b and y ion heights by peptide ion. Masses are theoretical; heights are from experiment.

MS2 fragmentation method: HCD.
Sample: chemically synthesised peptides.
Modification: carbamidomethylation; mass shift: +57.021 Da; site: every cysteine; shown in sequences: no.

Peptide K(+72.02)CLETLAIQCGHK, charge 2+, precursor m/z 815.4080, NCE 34
<pre>
Masse 147.113, Int. 1000 (y_1)
Masse 284.172, Int. 472 (y_2)
Masse 341.193, Int. 321 (y_3)
Masse 1289.623, Int. 780 (b_10)
</pre>

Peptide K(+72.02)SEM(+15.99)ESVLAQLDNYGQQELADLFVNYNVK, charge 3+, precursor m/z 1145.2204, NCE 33
<pre>
Masse 147.113, Int. 677 (y_1)
Masse 288.155, Int. 289 (b_2)
Masse 360.224, Int. 327 (y_3)
Masse 417.198, Int. 164 (b_3)
Masse 523.287, Int. 459 (y_4)
Masse 564.233, Int. 179 (b_4)
Masse 637.330, Int. 1000 (y_5)
Masse 693.276, Int. 212 (b_5)
Masse 736.399, Int. 514 (y_6)
Masse 879.376, Int. 353 (b_7)
Masse 883.467, Int. 489 (y_7)
Masse 992.461, Int. 238 (b_8)
Masse 996.551, Int. 346 (y_8)
Masse 1111.578, Int. 574 (y_9)
Masse 1182.615, Int. 500 (y_10)
Masse 1191.556, Int. 200 (b_10)
Masse 1295.699, Int. 327 (y_11)
Masse 1304.640, Int. 178 (b_11)
Masse 1424.742, Int. 349 (y_12)
</pre>

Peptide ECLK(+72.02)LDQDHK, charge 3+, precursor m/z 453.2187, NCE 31
<pre>
Masse 142.589, Int. 12 (y_2²⁺)
Masse 147.113, Int. 659 (y_1)
Masse 200.103, Int. 12 (y_3²⁺)
Masse 264.132, Int. 170 (y_4²⁺)
Masse 284.172, Int. 581 (y_2)
Masse 321.646, Int. 195 (y_5²⁺)
Masse 378.188, Int. 315 (y_6²⁺)
Masse 399.199, Int. 284 (y_3)
Masse 403.165, Int. 50 (b_3)
Masse 478.246, Int. 1000 (y_7²⁺)
Masse 480.229, Int. 8 (b_7²⁺)
Masse 527.257, Int. 259 (y_4)
Masse 534.788, Int. 390 (y_8²⁺)
Masse 614.803, Int. 40 (y_9²⁺)
Masse 642.284, Int. 645 (y_5)
Masse 755.368, Int. 688 (y_6)
Masse 831.392, Int. 50 (b_6)
Masse 955.484, Int. 110 (y_7)
</pre>

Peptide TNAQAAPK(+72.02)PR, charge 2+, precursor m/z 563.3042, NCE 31
<pre>
Masse 175.119, Int. 1000 (y_1)
Masse 216.098, Int. 204 (b_2)
Masse 272.172, Int. 215 (y_2)
Masse 287.135, Int. 110 (b_3)
Masse 415.194, Int. 28 (b_4)
Masse 472.288, Int. 33 (y_3)
Masse 476.248, Int. 6 (b_9²⁺)
Masse 557.268, Int. 8 (b_6)
Masse 569.341, Int. 181 (y_4)
Masse 640.378, Int. 89 (y_5)
Masse 654.321, Int. 8 (b_7)
Masse 711.415, Int. 146 (y_6)
Masse 839.473, Int. 94 (y_7)
Masse 910.510, Int. 72 (y_8)
</pre>

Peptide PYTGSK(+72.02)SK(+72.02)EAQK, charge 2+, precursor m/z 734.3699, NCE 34
<pre>
Masse 147.113, Int. 239 (y_1)
Masse 261.123, Int. 618 (b_2)
Masse 275.171, Int. 82 (y_2)
Masse 346.208, Int. 248 (y_3)
Masse 362.171, Int. 206 (b_3)
Masse 475.251, Int. 202 (y_4)
Masse 604.312, Int. 78 (y_10²⁺)
Masse 675.367, Int. 242 (y_5)
Masse 706.341, Int. 62 (b_6)
Masse 762.399, Int. 439 (y_6)
Masse 962.515, Int. 206 (y_7)
Masse 1049.547, Int. 172 (y_8)
Masse 1106.569, Int. 670 (y_9)
Masse 1122.531, Int. 57 (b_9)
Masse 1207.616, Int. 1000 (y_10)
Masse 1370.680, Int. 324 (y_11)
</pre>

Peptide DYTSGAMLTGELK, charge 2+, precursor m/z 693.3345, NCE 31
<pre>
Masse 147.113, Int. 449 (y_1)
Masse 260.197, Int. 371 (y_2)
Masse 279.098, Int. 1000 (b_2)
Masse 380.145, Int. 248 (b_3)
Masse 389.239, Int. 97 (y_3)
Masse 396.220, Int. 37 (y_7²⁺)
Masse 446.261, Int. 311 (y_4)
Masse 503.766, Int. 8 (y_10²⁺)
Masse 524.199, Int. 16 (b_5)
Masse 547.309, Int. 478 (y_5)
Masse 554.289, Int. 19 (y_11²⁺)
Masse 595.236, Int. 66 (b_6)
Masse 660.393, Int. 438 (y_6)
Masse 726.276, Int. 25 (b_7)
Masse 791.433, Int. 481 (y_7)
Masse 862.470, Int. 269 (y_8)
Masse 919.492, Int. 562 (y_9)
Masse 940.408, Int. 5 (b_9)
Masse 1006.524, Int. 874 (y_10)
Masse 1107.571, Int. 644 (y_11)
Masse 1126.472, Int. 4 (b_11)
Masse 1239.556, Int. 4 (b_12)
</pre>